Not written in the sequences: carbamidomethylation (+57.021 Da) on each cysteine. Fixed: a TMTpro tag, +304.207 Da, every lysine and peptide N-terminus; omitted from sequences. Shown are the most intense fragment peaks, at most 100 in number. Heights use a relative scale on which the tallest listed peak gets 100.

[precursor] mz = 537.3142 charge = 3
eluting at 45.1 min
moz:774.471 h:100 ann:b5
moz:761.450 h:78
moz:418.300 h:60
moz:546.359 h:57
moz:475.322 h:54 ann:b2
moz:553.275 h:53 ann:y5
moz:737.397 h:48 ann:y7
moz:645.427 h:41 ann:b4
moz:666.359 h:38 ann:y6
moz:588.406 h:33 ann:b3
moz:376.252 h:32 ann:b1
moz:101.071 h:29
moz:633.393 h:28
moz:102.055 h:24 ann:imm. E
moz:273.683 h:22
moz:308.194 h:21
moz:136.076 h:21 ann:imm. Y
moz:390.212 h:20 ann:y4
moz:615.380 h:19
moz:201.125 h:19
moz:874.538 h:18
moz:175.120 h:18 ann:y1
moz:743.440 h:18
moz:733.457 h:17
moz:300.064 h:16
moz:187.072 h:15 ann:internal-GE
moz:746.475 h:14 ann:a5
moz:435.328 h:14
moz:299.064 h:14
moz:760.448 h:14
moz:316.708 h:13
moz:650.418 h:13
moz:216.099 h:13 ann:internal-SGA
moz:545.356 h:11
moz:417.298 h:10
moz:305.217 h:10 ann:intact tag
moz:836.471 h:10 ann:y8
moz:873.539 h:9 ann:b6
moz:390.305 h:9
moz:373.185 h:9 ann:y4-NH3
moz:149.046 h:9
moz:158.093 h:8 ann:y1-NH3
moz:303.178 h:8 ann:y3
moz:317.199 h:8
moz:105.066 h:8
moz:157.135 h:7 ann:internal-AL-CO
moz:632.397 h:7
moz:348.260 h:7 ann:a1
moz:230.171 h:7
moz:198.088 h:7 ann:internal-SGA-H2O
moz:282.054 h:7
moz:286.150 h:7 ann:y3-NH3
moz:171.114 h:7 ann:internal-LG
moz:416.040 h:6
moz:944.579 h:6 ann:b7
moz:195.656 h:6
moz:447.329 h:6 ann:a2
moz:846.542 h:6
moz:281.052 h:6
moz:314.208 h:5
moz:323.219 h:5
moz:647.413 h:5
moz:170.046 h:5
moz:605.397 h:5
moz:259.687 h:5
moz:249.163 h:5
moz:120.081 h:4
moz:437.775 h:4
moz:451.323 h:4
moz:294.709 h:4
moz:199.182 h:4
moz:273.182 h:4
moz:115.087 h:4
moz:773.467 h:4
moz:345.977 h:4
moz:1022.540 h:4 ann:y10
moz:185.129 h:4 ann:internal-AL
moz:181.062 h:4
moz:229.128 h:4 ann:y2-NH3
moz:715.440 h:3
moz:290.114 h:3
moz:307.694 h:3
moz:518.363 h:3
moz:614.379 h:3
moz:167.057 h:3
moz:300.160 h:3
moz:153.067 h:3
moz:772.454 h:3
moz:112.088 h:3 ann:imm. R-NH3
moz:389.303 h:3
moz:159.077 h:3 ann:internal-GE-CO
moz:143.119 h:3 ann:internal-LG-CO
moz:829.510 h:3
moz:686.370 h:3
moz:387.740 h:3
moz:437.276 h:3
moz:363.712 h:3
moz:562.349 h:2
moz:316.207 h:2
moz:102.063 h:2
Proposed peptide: AVLGEVALYSGAR - confident
Cleavages seen: 11 of 12
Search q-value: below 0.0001

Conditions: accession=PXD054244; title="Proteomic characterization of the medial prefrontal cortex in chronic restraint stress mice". Source species: Mus musculus. Conditions of this sample: material: medial prefrontal cortex. The proteins were cleaved with trypsin. Note that the instrument was Orbitrap Fusion Lumos.